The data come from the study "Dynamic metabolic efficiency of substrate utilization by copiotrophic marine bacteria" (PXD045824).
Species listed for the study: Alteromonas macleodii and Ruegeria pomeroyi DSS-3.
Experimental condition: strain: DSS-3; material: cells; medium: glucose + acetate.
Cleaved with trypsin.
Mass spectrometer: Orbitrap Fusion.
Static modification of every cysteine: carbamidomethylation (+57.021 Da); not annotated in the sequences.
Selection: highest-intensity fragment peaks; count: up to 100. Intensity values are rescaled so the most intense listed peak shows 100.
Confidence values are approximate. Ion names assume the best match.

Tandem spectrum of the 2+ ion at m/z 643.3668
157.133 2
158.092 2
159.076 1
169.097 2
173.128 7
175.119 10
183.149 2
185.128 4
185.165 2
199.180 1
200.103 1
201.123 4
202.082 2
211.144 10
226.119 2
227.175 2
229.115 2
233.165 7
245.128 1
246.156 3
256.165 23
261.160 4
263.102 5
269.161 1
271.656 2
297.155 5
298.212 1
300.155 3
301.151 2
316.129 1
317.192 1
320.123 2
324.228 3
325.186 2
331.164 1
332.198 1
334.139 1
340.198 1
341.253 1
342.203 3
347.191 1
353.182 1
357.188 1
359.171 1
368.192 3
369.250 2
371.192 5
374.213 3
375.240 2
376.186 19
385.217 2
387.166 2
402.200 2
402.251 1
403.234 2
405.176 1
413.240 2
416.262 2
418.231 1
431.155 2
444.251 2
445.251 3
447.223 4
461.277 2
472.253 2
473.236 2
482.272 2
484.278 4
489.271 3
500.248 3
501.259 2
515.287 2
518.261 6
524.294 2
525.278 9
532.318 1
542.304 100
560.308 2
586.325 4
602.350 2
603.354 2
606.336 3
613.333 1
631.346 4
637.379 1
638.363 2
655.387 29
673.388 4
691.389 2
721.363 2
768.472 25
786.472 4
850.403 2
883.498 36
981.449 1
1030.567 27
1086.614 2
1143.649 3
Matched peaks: 175.12 -> y1, 246.16 -> y2, 317.19 -> y3, 374.21 -> y4, 445.25 -> y5, 542.30 -> y6, 271.66 -> y6++, 655.39 -> y7, 768.47 -> y8, 883.50 -> y9, 1030.57 -> y10, 1143.65 -> y11, 256.17 -> b3, 403.23 -> b4, 518.26 -> b5, 631.35 -> b6, 158.09 -> y1-NH3, 357.19 -> y4-NH3, 525.28 -> y6-NH3, 638.36 -> y7-NH3, 500.25 -> b5-H2O, 613.33 -> b6-H2O, 375.24 -> a4, 157.13 -> int(AL-CO), 169.10 -> int(PA), 183.15 -> int(LP-CO), 185.13 -> int(AL), 199.18 -> int(LL-CO), 200.10 -> int(AGA), 211.14 -> int(LP), 226.12 -> int(PAG), 227.18 -> int(LL), 233.17 -> int(LF-CO), 261.16 -> int(LF), 263.10 -> int(FD), 297.16 -> int(PAGA), 324.23 -> int(LLP), 332.20 -> int(ALF), 342.20 -> int(DLL), 368.19 -> int(PAGAA), 376.19 -> int(LFD), 447.22 -> int(ALFD), 489.27 -> int(LFDL)
Hits: {"AALFDLLPAGAAR": "near certain"}
Molecular formula: C59H96N16O16
Calculated mass: 1284.7190 Da
Intensity explained: 77%
Bond coverage: 11 of 12
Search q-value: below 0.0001
Protein's organism: Ruegeria pomeroyi
Neutral mass: 1284.719 Da
Probable second peptide in the scan: VIDGFMAQTGDVANGDMEDGFNIR (4+), giving 606.34 -> y5, 721.36 -> y6, 850.40 -> y7, 981.45 -> y8